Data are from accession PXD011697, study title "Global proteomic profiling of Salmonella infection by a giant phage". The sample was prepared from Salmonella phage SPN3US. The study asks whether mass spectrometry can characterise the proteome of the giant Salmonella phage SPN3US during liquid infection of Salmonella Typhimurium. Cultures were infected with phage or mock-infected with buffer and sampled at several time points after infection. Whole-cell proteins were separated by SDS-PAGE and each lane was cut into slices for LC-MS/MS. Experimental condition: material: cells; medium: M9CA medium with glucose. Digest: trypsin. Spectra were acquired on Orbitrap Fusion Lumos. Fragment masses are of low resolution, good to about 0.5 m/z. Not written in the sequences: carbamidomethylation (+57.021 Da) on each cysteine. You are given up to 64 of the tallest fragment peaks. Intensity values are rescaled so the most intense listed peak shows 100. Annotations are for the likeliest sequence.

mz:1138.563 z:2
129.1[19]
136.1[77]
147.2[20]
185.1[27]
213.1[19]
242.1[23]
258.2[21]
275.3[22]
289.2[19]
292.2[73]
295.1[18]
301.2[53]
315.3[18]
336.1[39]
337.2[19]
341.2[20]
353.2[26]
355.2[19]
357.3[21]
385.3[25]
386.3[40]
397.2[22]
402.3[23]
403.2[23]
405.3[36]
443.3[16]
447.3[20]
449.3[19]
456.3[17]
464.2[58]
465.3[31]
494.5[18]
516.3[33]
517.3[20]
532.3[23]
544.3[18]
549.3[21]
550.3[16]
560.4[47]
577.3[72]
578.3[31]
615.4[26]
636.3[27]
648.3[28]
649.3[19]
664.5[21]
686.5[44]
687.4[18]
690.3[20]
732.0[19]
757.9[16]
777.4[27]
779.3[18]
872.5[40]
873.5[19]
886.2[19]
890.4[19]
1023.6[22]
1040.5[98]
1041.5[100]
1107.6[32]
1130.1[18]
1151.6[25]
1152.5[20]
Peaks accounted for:
147.2 y1 +K
275.3 y2 +Q
403.2 y3 +Q
516.3 y4 +L
686.5 y6 +GL
872.5 y8 +GE
1040.5 y10 +PA
336.1 b3 +GDY
464.2 b4 +Q
577.3 b5 +I
690.3 b6 +I
890.4 b8 +AE
129.1 y1-H2O
258.2 y2-NH3
385.3 y3-H2O
1151.6 y11-NH3
549.3 a5
136.1 Imm-Y
578.3 b5+i
687.4 y6+i
1152.5 y11-NH3+i
Proposed peptide: GDYQIIAESMQPAGEGLLQQK
Assignment confidence: 0.99
Could also be: none in contention
Mods: none | Elemental formula: C98H158N26O34S | Calculated mass: 2275.1154 Da | Backbone bonds with an ion: 12 of 20 | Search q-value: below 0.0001 | Neutral mass: 2275.111 Da